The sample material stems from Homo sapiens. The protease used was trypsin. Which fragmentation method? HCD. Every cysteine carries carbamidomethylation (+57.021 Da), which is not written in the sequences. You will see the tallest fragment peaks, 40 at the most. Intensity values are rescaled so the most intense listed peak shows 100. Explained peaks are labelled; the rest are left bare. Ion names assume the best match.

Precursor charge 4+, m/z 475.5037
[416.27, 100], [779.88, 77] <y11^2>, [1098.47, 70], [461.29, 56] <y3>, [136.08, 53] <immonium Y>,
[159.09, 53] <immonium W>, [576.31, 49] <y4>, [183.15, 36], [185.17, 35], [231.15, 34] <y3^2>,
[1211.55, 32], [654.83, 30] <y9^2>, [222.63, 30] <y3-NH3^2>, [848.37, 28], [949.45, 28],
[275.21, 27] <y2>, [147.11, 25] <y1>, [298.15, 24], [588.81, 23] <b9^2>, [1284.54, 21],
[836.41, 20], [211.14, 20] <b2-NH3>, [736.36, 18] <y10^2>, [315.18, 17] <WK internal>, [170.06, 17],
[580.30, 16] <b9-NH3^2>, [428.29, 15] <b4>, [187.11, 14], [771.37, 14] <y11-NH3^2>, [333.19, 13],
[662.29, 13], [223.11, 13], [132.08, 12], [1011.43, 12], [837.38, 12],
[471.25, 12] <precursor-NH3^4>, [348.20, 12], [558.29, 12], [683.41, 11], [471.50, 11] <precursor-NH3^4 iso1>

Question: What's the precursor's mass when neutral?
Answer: Multiplying (m/z − 1.00728) by 4 gives a neutral mass of 1897.986 Da.

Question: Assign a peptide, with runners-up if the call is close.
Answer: KVISYWRNEFDWKK (secure)